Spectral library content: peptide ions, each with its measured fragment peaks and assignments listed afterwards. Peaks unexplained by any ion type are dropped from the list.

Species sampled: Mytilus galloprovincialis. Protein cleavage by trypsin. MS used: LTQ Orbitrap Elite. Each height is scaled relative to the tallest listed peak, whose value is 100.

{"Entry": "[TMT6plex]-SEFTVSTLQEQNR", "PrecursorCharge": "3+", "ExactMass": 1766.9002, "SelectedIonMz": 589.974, "mzs": [230.170, 694.358, 175.119, 593.312, 446.244, 676.346, 674.321, 120.081, 975.478, 787.407, 546.260, 880.454], "intensities": [100, 40, 40, 35, 32, 24, 23, 23, 19, 19, 15, 14], "assignment": ["tag ion", "b4", "y1", "b3", "b2", "b4-H2O", "y5", "immonium F", "y8", "y6", "y4", "b6"]}
Confidence: 0.99

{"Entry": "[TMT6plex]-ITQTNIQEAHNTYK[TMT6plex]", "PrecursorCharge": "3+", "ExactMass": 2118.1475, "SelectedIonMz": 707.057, "mzs": [787.451, 754.429, 110.071, 900.534, 640.388, 1157.635, 230.170, 376.275, 891.488, 539.339, 572.361, 673.407, 1228.668, 343.254, 444.303, 1028.586, 1219.622, 759.458, 315.260, 962.525, 737.402, 655.403, 252.109, 228.135], "intensities": [100, 77, 69, 41, 40, 37, 36, 28, 25, 25, 23, 22, 19, 18, 17, 14, 12, 12, 11, 10, 9, 8, 8, 7], "assignment": ["b5", "y4", "immonium H", "b6", "y3", "b8", "tag ion", "y1", "y5", "y2", "b3", "b4", "b9", "b1", "b2", "b7", "y8", "a5", "a1", "y6", "y4-NH3", "b4-H2O", "int(HN)", "int(NI)"]}
Confidence: 0.99

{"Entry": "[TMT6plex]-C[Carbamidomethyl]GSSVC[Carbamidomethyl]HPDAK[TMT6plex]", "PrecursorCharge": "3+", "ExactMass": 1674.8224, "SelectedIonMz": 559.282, "mzs": [110.071, 659.393, 621.286, 852.388, 230.171, 562.340, 720.356, 447.313, 692.359, 880.386, 376.277, 133.043, 603.277], "intensities": [100, 90, 40, 39, 35, 33, 28, 27, 23, 17, 15, 15, 11], "assignment": ["immonium H", "y4", "b4", "a6", "tag ion", "y3", "b5", "y2", "a5", "b6", "y1", "immonium C(cam)", "b4-H2O"]}
Confidence: 0.99

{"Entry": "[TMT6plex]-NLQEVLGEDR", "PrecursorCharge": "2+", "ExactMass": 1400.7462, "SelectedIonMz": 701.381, "mzs": [175.118, 230.170, 714.396, 813.467, 945.460, 1058.540, 344.210, 290.145], "intensities": [100, 99, 84, 72, 65, 50, 37, 34], "assignment": ["y1", "tag ion", "b4", "b5", "y8", "y9", "b1", "y2"]}
Confidence: 0.99